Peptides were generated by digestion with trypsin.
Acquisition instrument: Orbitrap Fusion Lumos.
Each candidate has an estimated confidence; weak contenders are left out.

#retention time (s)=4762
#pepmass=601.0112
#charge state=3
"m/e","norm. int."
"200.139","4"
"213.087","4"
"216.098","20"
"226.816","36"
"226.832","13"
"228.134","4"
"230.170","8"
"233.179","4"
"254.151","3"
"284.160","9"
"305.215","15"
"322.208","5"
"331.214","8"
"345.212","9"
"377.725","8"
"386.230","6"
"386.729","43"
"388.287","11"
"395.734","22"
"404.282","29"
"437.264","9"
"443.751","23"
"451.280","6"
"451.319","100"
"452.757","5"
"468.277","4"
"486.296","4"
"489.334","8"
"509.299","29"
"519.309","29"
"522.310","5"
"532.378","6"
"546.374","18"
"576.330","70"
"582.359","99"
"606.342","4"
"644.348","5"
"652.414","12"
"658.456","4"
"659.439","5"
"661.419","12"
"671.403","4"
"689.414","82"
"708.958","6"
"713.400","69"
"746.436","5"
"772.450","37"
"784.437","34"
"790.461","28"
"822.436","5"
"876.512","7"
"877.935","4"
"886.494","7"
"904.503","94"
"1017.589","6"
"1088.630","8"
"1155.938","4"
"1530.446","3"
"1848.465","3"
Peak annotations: y1 +K[TMTpro] (451.319) | y2 +M (582.359) | y3 +M (713.400) | y4 +A (784.437) | b1 +[TMTpro]-V (404.282) | b2 +N[Deamidated] (519.309) | b3 +G (576.330) | b4 +I (689.414) | b5 +T (790.461) | b6 +N (904.503) | b7 +L (1017.589) | b8 +A (1088.630) | b4-H2O (671.403) | b5-H2O (772.450) | b6-H2O (886.494) | a4 (661.419) | a6 (876.512) | int NL-CO (200.139) | int TN (216.098) | int NL (228.134) | whole tag (305.215)
Likeliest peptide: [TMTpro]-VN[Deamidated]GITNLAMMK[TMTpro]
Est. probability: 0.99
Formula: C66[13C]14H139N15[15N]4O22S2 | Precursor mass error: -0.9 ppm | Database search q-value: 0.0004 | Protein match: Adenylosuccinate synthetase (purA, Q6MN06) | Protein positions: 323-333 | Species: Bdellovibrio bacteriovorus | Measured neutral mass: 1800.012 Da | Residues the ladder does not order: none